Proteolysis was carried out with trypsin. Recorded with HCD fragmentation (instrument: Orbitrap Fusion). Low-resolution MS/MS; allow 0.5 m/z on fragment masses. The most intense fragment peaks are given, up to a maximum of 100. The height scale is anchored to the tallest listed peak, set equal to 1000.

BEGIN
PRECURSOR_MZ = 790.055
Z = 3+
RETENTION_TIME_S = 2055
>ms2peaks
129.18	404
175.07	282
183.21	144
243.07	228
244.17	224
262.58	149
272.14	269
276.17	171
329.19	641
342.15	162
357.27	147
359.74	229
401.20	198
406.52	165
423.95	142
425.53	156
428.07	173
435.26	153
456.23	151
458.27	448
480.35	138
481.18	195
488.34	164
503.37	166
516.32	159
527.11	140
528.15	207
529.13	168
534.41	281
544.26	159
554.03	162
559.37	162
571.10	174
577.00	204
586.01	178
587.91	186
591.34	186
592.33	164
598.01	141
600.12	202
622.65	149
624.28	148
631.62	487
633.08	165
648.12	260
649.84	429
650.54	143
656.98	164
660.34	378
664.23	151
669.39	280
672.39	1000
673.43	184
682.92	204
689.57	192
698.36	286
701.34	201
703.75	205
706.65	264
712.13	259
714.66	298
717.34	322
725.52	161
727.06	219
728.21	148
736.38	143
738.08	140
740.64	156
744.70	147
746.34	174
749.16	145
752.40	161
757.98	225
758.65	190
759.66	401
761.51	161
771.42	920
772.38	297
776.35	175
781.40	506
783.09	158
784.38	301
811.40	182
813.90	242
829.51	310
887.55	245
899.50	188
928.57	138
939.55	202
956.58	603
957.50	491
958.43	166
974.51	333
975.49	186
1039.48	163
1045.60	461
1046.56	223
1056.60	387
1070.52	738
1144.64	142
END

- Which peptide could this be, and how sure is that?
  GADPTKTSAQVNQNGQVDVEGPR
Estimated confidence: 99%
Other possibilities: none close

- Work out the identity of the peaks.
  y6	672.39
y7	771.42
y10	1070.52
y3	329.19
y9	956.58
y4	458.27
b13++	649.84
b2	129.18
b11	1056.60
b9	829.51
parent-H2O+++	784.38
y7 isotope	772.38
y1	175.07
y2	272.14
y11++	600.12
y8	899.50
y6 isotope	673.43
b9-H2O	811.40
b12++	586.01
y12++	656.98

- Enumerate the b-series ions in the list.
  b2, b9, b11, b12 and b13.

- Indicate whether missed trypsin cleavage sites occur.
  1 in total, after K6.